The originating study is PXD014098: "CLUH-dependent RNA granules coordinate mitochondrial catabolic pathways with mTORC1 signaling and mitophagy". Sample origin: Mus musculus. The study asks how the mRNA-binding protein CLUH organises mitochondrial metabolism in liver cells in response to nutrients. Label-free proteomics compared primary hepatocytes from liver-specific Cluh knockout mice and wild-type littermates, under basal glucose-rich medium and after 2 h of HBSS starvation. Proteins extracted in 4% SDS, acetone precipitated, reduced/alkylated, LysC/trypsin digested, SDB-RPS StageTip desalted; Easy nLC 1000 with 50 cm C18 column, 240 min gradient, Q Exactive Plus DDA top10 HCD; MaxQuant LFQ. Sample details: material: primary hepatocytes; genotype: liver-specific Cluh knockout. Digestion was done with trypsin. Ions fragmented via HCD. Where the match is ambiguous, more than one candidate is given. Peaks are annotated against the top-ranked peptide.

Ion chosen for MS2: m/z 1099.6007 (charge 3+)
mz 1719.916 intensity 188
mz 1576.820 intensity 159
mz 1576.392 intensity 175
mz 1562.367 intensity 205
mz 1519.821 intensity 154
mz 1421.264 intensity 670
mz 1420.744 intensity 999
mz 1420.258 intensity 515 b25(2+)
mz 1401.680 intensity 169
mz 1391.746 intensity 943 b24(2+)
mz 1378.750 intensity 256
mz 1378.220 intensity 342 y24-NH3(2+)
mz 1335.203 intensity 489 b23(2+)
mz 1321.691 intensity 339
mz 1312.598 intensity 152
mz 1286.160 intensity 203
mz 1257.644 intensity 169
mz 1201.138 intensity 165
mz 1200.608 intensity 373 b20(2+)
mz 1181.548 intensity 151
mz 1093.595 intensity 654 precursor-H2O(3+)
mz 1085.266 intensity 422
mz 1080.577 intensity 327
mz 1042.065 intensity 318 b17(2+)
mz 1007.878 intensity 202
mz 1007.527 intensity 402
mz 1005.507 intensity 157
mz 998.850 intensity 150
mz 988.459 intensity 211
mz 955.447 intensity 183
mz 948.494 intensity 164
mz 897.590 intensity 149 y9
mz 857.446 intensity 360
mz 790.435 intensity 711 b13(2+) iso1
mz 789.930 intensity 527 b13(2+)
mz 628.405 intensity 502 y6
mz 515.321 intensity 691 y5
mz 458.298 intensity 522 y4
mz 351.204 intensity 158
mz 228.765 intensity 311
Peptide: ILLANRNEVFHRDIVYEMGELGVLGPTIK (prob. 60%)
Measured neutral mass: 3295.780 Da